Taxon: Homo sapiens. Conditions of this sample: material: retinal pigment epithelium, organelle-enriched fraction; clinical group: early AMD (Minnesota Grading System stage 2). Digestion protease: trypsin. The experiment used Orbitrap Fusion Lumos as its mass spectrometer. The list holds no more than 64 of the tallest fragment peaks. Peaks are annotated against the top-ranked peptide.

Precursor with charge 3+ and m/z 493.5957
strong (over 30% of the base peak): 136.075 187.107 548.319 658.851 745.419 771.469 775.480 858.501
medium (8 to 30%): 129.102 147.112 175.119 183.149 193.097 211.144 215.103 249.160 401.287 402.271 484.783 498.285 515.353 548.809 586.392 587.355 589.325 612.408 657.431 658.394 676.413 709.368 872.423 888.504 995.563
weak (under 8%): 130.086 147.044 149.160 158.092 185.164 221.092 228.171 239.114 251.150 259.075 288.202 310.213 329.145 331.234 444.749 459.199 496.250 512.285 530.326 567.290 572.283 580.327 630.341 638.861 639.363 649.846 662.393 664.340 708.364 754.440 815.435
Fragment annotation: 136.075: imm Y, 158.092: y1-NH3+, 175.119: y1+, 496.250: y4+, 567.290: y5+, 580.327: y10-H2O++, 589.325: y10++, 630.341: y11-NH3++, 638.861: y11++, 639.363: y11++ isotope, 664.340: y6+, 815.435: b7+
Possible sequences: {"DSVLRPFPASYAR": 0.99}
Elemental formula: C67H103N19O19 | Precursor mass error: -1.7 ppm | Matched intensity: 20% | Bonds covered: 6 of 12 | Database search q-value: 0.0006 | Source protein: Protein mono-ADP-ribosyltransferase PARP16 (PARP16, Q8N5Y8) | Protein's organism: Homo sapiens
Likely interfering peptide: YGYTHLSAGELLR [z=3] - 221.092: b2+, 288.202: y2+, 401.287: y3+, 530.326: y4+, 745.419: y7+, 858.501: y8+, 995.563: y9+